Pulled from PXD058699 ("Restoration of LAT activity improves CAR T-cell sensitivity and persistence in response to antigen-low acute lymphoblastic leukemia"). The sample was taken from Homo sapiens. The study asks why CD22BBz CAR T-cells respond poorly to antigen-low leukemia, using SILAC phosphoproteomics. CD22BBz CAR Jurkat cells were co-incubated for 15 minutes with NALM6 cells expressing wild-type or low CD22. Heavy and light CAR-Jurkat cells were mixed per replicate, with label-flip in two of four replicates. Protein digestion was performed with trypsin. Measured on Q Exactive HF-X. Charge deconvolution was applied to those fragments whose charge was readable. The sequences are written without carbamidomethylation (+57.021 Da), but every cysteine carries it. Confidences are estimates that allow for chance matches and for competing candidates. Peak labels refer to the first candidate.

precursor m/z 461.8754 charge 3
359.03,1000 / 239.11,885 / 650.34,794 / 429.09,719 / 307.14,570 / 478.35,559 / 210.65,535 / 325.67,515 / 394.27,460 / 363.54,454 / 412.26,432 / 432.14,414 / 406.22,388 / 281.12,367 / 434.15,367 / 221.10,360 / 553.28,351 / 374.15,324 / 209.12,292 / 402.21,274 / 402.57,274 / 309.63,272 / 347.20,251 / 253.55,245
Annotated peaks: 307.14 y2 | 406.22 y3 | 553.28 y4 | 650.34 y5 | 325.67 y5++ | 221.10 b2-H3PO4
Ranking: {"T[+79.9663]HTGEKPFVCK": "65%", "THT[+79.9663]GEKPFVCK": "35%"}
Measured neutral mass: 1382.604 Da